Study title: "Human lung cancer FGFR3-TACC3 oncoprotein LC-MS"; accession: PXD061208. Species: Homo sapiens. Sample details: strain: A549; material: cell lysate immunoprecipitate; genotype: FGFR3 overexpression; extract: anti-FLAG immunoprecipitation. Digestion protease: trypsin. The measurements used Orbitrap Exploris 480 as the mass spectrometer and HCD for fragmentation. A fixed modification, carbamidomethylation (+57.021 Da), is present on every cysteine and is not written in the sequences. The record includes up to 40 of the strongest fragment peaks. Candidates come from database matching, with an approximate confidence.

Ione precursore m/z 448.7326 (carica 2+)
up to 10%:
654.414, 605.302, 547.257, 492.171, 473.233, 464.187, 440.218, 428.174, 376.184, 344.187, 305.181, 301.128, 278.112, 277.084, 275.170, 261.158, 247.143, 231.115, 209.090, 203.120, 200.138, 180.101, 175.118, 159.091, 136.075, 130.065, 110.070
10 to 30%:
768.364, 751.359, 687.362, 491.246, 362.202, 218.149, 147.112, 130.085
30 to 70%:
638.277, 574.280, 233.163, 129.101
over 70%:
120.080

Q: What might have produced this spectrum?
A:
1. KYNWSAK (confidence 99%)

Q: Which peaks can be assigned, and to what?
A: y1-18 129.101, y1-17 130.085, imm Y 136.075, y1 147.112, imm W 159.091, y2-18 200.138, y2 218.149, y3 305.181, precursor-17^2 440.218, b4-18 574.280, y5 605.302, y6 768.364
Further peaks fit a co-eluting peptide: FIM[Oxidation]ESGAK/2 at m/z 449.72, with b2 261.158, y3 275.170, y4 362.202, y5 491.246, y6 638.277, y7 751.359